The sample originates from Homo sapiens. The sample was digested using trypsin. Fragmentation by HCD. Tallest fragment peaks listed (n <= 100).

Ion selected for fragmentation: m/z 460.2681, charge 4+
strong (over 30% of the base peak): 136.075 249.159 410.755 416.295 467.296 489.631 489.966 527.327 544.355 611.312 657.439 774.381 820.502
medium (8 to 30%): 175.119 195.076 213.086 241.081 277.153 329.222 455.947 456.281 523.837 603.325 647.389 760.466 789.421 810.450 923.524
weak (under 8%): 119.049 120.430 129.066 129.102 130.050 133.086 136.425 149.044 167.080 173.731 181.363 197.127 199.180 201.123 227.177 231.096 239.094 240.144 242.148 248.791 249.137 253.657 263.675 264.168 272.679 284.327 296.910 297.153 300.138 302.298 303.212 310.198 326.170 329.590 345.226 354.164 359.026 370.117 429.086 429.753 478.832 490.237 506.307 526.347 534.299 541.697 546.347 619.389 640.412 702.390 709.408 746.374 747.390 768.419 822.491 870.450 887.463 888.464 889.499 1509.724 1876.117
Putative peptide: EELTRYLLYLQIKR
Estimated probability: 99%
Modifications: none
Calculated mass: 1837.0462 Da
Share of listed intensity explained: 73%
Protein match: FERM domain-containing protein 3 (FRMD3, A2A2Y4)
Organism: Homo sapiens
Assigned peaks: 175.119: y1, 303.212: y2, 416.295: y3, 544.355: y4, 272.679: y4^2, 657.439: y5, 329.222: y5^2, 820.502: y6, 410.755: y6^2, 467.296: y7^2, 523.837: y8^2, 455.947: y10^3, 489.631: y11^3, 527.327: y12^3, 768.419: b12^2, 526.347: y4-H2O, 264.168: y4-NH3^2, 640.412: y5-NH3, 241.081: b2-H2O, 354.164: b3-H2O, 611.312: b5-H2O, 774.381: b6-H2O, 887.463: b7-H2O, 231.096: a2, 242.148: int LQ, 249.159: int YL-CO, 277.153: int YL, 534.299: int LTRY, 136.075: Imm-Y, 456.281: y10^3 isotope, 489.966: y11^3 isotope